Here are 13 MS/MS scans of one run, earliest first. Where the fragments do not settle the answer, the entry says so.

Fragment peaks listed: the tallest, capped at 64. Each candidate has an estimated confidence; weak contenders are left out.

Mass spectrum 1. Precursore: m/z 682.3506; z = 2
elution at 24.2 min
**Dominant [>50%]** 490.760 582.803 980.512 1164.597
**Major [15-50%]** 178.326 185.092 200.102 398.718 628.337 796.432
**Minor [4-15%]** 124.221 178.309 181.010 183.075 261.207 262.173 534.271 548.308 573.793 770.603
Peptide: AQPSPSPAPPATSR
Estimated probability: 90%
Order not fixed by the main ion series: A1-Q2, P5-S6, P7-A8, P9-R14
Marked peaks:
- b2-NH3, 183.075
- internal PS, 185.092
- b2, 200.102
- y8(2+), 398.718
- y10(2+), 490.760
- y11(2+), 534.271
- y12-H2O(2+), 573.793
- y12(2+), 582.803
- y6, 628.337
- y8, 796.432
- y10, 980.512
- y12, 1164.597

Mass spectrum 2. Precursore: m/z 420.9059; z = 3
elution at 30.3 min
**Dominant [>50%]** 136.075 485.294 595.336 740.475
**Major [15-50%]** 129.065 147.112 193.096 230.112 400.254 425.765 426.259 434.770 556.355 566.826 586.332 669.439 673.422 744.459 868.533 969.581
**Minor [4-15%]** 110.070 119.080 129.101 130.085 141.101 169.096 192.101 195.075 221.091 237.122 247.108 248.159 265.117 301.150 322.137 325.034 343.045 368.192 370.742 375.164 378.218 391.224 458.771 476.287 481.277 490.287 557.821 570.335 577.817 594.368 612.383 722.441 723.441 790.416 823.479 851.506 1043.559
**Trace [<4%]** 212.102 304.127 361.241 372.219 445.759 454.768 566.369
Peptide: AGYTQALRPGVK
Estimated probability: 99%
Order not fixed by the main ion series: P9-V11
Marked peaks:
- b2, 129.065
- y1-H2O, 129.101
- y1-NH3, 130.085
- Y immonium, 136.075
- y1, 147.112
- internal GY-CO, 193.096
- internal TQ-H2O, 212.102
- internal GY, 221.091
- internal TQ, 230.112
- internal YT-CO, 237.122
- internal YT-H2O, 247.108
- internal YT, 265.117
- internal TQA, 301.150
- internal GYT-H2O, 304.127
- internal GYT, 322.137
- y7(2+), 370.742
- b4-H2O, 375.164
- y10(3+), 378.218
- y4, 400.254
- y8-NH3(2+), 426.259
- y8(2+), 434.770
- y9-H2O(2+), 476.287
- y9(2+), 485.294
- y5, 556.355
- y10-H2O(2+), 557.821
- y10(2+), 566.826
- y11-H2O(2+), 586.332
- y11(2+), 595.336
- y6, 669.439
- y7, 740.475
- y8-NH3, 851.506
- y8, 868.533
- y9, 969.581

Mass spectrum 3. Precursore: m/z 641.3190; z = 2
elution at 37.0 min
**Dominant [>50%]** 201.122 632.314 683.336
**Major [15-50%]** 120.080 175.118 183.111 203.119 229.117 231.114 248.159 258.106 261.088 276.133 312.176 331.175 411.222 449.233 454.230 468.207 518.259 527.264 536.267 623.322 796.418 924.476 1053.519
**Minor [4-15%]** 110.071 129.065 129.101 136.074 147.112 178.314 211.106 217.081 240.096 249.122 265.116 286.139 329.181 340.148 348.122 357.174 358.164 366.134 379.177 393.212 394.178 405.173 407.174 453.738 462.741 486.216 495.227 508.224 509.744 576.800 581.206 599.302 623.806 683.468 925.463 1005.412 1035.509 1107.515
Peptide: EVEQIFSHHR
Estimated probability: 99%
Order not fixed by the main ion series: none
Marked peaks:
- H immonium, 110.071
- F immonium, 120.080
- y1, 175.118
- a2, 201.122
- b2-H2O, 211.106
- b2, 229.117
- internal EQ-H2O, 240.096
- internal EQ, 258.106
- y2, 312.176
- b3-H2O, 340.148
- internal VEQ, 357.174
- b3, 358.164
- y3, 449.233
- y7-H2O(2+), 453.738
- y7-NH3(2+), 454.230
- y7(2+), 462.741
- b4-H2O, 468.207
- b4, 486.216
- y4-H2O, 518.259
- y8(2+), 527.264
- y4, 536.267
- y9(2+), 576.800
- b5, 599.302
- parent-H2O(2+), 632.314
- y5, 683.336
- y6, 796.418
- y7, 924.476
- y8-H2O, 1035.509
- y8, 1053.519
- b9, 1107.515

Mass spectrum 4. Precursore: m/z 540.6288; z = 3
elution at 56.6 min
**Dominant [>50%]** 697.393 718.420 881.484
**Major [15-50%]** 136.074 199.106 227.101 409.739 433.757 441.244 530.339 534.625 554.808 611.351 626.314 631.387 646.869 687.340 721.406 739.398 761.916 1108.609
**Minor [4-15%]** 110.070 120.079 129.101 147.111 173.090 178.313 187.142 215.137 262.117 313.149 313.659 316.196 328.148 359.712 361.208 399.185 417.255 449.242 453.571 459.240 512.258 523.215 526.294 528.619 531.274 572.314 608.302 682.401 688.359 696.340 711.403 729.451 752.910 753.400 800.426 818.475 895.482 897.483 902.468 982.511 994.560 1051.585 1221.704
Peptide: PETALGGIYSTLNRK
Estimated probability: 99%
Order not fixed by the main ion series: N13-R14
Marked peaks:
- y1-H2O, 129.101
- Y immonium, 136.074
- y1, 147.111
- internal TA, 173.090
- internal TL-CO, 187.142
- a2, 199.106
- internal TL, 215.137
- b2, 227.101
- y5(2+), 316.196
- b3, 328.148
- y6(2+), 359.712
- b4, 399.185
- y3, 417.255
- y7(2+), 441.244
- y9(2+), 526.294
- y4, 530.339
- parent-H2O(3+), 534.625
- y10(2+), 554.808
- b7-H2O, 608.302
- y11(2+), 611.351
- b7, 626.314
- y5, 631.387
- y12(2+), 646.869
- y13(2+), 697.393
- a8, 711.403
- y6, 718.420
- b8, 739.398
- y14-H2O(2+), 752.910
- y14-NH3(2+), 753.400
- y14(2+), 761.916
- y7, 881.484
- b9, 902.468
- y8, 994.560
- y9, 1051.585
- y10, 1108.609
- y11, 1221.704

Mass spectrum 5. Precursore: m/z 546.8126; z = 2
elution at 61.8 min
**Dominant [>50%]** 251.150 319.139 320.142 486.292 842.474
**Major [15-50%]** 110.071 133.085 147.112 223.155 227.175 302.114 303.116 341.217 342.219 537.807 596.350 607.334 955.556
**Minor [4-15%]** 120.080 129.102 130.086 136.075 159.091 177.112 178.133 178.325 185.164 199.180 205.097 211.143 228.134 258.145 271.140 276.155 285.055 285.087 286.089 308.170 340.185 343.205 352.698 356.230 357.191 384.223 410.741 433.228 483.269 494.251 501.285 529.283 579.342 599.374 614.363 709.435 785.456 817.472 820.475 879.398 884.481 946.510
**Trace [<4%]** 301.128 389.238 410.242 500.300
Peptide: HLGWLPLEK
Estimated probability: 99%
Order not fixed by the main ion series: none
Marked peaks:
- H immonium, 110.071
- y1-H2O, 129.102
- y1-NH3, 130.086
- y1, 147.112
- W immonium, 159.091
- internal LP, 211.143
- a2, 223.155
- b2, 251.150
- y2-H2O, 258.145
- y2, 276.155
- b3, 308.170
- internal PLE, 340.185
- b6(2+), 352.698
- internal LGW, 357.191
- y6-H2O(2+), 384.223
- y3, 389.238
- y4, 486.292
- b4, 494.251
- parent-H2O(2+), 537.807
- a5, 579.342
- y5, 599.374
- b5, 607.334
- y6, 785.456
- b7, 817.472
- y7, 842.474
- b8, 946.510
- y8, 955.556

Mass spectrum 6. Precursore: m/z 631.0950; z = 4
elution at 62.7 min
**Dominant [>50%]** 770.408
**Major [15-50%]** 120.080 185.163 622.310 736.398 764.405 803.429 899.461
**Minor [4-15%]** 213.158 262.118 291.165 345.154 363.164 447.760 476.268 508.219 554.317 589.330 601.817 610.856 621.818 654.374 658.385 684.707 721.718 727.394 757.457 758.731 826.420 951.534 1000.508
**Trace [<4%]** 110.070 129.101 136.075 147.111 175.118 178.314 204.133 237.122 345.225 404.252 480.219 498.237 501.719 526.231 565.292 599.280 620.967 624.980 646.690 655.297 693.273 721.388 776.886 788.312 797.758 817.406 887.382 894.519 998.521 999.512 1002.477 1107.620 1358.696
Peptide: LVEQNHQH(ox)LVSLGVGHVALEAVR
Estimated probability: 35%
Also possible: LVEQNH(ox)QHLVSLGVGHVALEAVR - 35%
Marked peaks, assuming the first:
- H immonium, 110.070
- y1, 175.118
- a2, 185.163
- b2, 213.158
- y3, 345.225
- y8(2+), 447.760
- y9(2+), 476.268
- y11(2+), 554.317
- y12(2+), 610.856
- y18(3+), 646.690
- y13(2+), 654.374
- y6, 658.385
- y19(3+), 684.707
- y20(3+), 727.394
- y7, 757.457
- y21(3+), 770.408
- y22(3+), 803.429
- y8, 894.519
- y9, 951.534
- b8, 1002.477
- y11, 1107.620

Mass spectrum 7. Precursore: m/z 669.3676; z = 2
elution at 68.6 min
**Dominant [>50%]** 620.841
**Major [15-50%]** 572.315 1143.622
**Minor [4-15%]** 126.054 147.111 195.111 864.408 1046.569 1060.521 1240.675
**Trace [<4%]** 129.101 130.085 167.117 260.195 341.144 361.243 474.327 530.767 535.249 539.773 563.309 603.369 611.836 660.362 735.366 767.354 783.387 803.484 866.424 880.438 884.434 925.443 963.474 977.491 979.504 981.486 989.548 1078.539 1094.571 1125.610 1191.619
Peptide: PPPGGESLELTLK
Estimated probability: 99%
Order not fixed by the main ion series: G5-E6, S7-L8
Marked peaks:
- y1-H2O, 129.101
- y1-NH3, 130.085
- y1, 147.111
- a2, 167.117
- b2, 195.111
- y2, 260.195
- internal PGGE, 341.144
- y3, 361.243
- y4, 474.327
- b6, 535.249
- y11-H2O(2+), 563.309
- y11(2+), 572.315
- y5, 603.369
- y12-H2O(2+), 611.836
- y12(2+), 620.841
- parent-H2O(2+), 660.362
- b8, 735.366
- y7, 803.484
- b9, 864.408
- b10, 977.491
- y9, 989.548
- y10, 1046.569
- b11-H2O, 1060.521
- b11, 1078.539
- y11-H2O, 1125.610
- y11, 1143.622
- b12, 1191.619
- y12, 1240.675

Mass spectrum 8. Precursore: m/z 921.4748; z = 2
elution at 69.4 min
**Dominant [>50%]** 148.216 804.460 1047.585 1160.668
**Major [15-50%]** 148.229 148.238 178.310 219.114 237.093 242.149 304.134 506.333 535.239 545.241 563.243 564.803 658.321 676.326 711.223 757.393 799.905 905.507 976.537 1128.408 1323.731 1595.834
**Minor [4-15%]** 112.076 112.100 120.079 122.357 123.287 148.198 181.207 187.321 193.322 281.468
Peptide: M(ox)VGSGAYIAATPLTFAQK
Estimated probability: 90%
Order not fixed by the main ion series: M1-V2, S4-A6, P12-K18
Marked peaks:
- F immonium, 120.079
- a2, 219.114
- b3, 304.134
- y7, 804.460
- y8, 905.507
- y9, 976.537
- y10, 1047.585
- y11, 1160.668
- y12, 1323.731
- y16, 1595.834

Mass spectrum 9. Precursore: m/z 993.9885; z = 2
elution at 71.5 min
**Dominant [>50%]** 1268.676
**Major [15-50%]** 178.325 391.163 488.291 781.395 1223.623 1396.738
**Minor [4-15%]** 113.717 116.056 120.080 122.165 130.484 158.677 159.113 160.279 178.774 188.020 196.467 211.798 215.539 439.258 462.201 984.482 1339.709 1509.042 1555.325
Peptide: NFEAEGAPTFGGALHPLMK
Estimated probability: 90%
Order not fixed by the main ion series: N1-E3, P8-H15, P16-K19
Marked peaks:
- F immonium, 120.080
- b3, 391.163
- b4, 462.201
- y4, 488.291
- y12, 1268.676
- y13, 1339.709
- y14, 1396.738

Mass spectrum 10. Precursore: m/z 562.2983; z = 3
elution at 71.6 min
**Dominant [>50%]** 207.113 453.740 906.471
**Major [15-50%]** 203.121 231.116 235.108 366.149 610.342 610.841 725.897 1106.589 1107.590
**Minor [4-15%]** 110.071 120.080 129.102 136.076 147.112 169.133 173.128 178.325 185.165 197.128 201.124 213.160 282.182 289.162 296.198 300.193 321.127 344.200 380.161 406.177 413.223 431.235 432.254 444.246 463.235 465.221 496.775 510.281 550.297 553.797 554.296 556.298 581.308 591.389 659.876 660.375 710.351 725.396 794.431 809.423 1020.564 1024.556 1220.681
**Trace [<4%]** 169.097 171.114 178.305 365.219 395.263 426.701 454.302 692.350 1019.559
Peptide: SFMVISLPVEHPAEK at M+1
Estimated probability: 99%
Order not fixed by the main ion series: S1-F2, P12-E14
Marked peaks:
- H immonium, 110.071
- F immonium, 120.080
- y1-H2O, 129.102
- y1, 147.112
- internal PA, 169.097
- internal PV-CO, 169.133
- internal IS-CO, 173.128
- internal VI-CO, 185.165
- internal PV, 197.128
- internal IS, 201.124
- internal MV-CO, 203.121
- a2, 207.113
- internal VI, 213.160
- internal MV, 231.116
- b2, 235.108
- internal VIS-H2O, 282.182
- internal VIS, 300.193
- internal MVI, 344.200
- b3, 366.149
- internal MVIS, 431.235
- y4, 444.246
- y8(2+), 453.740
- internal PVEH, 463.235
- b4, 465.221
- y9(2+), 510.281
- y10(2+), 553.797
- y10(2+)+i, 554.296
- parent-NH3(3+), 556.298
- y5, 581.308
- y11(2+), 610.342
- y11(2+)+i, 610.841
- y12(2+), 659.876
- y12(2+)+i, 660.375
- y6, 710.351
- y13(2+), 725.396
- y13(2+)+i, 725.897
- y7, 809.423
- y8, 906.471
- y9, 1019.559
- y9+i, 1020.564
- y10, 1106.589
- y10+i, 1107.590

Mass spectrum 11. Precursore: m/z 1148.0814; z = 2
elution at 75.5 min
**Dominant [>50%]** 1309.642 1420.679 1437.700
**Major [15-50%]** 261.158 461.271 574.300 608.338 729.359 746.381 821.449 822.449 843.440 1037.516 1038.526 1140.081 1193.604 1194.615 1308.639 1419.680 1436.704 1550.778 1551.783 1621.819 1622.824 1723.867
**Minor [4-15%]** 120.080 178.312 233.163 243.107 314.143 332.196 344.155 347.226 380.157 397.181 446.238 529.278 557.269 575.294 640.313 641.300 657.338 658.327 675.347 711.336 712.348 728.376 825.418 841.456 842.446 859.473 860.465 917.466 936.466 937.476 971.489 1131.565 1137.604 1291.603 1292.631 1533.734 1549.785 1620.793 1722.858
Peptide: FLANQTAIQN(deam)GVTDNVFNSIK
Estimated probability: 95%
Order not fixed by the main ion series: F1-L2, G11-V12, N15-V16, S19-K21
Marked peaks:
- F immonium, 120.080
- a2, 233.163
- b2, 261.158
- internal ANQ, 314.143
- b3, 332.196
- internal NQT, 344.155
- y3, 347.226
- b4, 446.238
- y4, 461.271
- b5-NH3, 557.269
- b5, 574.300
- y5, 608.338
- b6-H2O, 657.338
- b6-NH3, 658.327
- b6, 675.347
- b7-H2O, 728.376
- b7-NH3, 729.359
- b7, 746.381
- y7, 821.449
- b8-H2O, 841.456
- b8-NH3, 842.446
- b8, 859.473
- y8, 936.466
- y9, 1037.516
- y11, 1193.604
- y12-NH3, 1291.603
- y12, 1308.639
- y13-NH3, 1419.680
- y13, 1436.704
- y14, 1549.785
- y15, 1620.793

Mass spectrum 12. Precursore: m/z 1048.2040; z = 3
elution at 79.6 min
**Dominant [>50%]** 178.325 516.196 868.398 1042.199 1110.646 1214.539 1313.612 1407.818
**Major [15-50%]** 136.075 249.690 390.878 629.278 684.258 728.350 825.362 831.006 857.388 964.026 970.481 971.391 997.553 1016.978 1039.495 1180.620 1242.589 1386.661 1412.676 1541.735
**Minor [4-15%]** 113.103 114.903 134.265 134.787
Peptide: LTTRPTEVVLPLSPN(deam)HGLFGNDGLYSESK
Estimated probability: 55%
Marked peaks:
- Y immonium, 136.075
- y16(2+), 868.398
- b18(2+), 964.026
- b9, 997.553
- y19(2+), 1016.978
- parent-H2O(3+), 1042.199
- b10, 1110.646
- b22(2+), 1180.620
- y13, 1386.661
- b13, 1407.818

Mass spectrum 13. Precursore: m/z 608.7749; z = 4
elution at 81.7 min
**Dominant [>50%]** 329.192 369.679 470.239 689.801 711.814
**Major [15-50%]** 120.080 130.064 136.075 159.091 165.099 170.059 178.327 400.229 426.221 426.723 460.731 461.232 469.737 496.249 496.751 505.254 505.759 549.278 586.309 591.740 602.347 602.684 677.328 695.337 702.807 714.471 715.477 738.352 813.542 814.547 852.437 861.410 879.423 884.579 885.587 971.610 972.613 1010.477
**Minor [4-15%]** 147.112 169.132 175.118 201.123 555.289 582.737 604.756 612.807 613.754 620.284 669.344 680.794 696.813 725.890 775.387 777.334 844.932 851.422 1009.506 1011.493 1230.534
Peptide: YPSFISPSMPVPTSSEDWAPGR + an aluminium ion in place of three protons (+23.958 Da) (site open)
Estimated probability: 40%
Marked peaks:
- F immonium, 120.080
- Y immonium, 136.075
- W immonium, 159.091
- y3(2+), 165.099
- y1, 175.118
- y3, 329.192
- y4, 400.229
- y5, 586.309
- y11(2+), 613.754
- b6-H2O, 677.328
- b6, 695.337
- y13-H2O(2+), 702.807
- y13(2+), 711.814
- y14(2+), 777.334
- a8, 851.422
- b8-H2O, 861.410
- b8, 879.423

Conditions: Species in the dataset: Yarrowia lipolytica and Rhodotorula toruloides. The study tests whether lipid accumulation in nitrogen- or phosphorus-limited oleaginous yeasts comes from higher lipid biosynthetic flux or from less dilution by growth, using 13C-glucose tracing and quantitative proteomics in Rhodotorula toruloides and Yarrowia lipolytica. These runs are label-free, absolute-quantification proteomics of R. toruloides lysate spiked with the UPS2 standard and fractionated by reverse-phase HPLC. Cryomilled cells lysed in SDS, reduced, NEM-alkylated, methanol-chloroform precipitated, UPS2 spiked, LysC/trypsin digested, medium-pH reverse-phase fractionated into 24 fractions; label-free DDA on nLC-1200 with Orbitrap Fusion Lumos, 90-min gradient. The sample: strain: IFO0880; material: cells; method: label-free data-dependent acquisition, Orbitrap Fusion Lumos. Proteolysis: trypsin. Fragmentation used: HCD.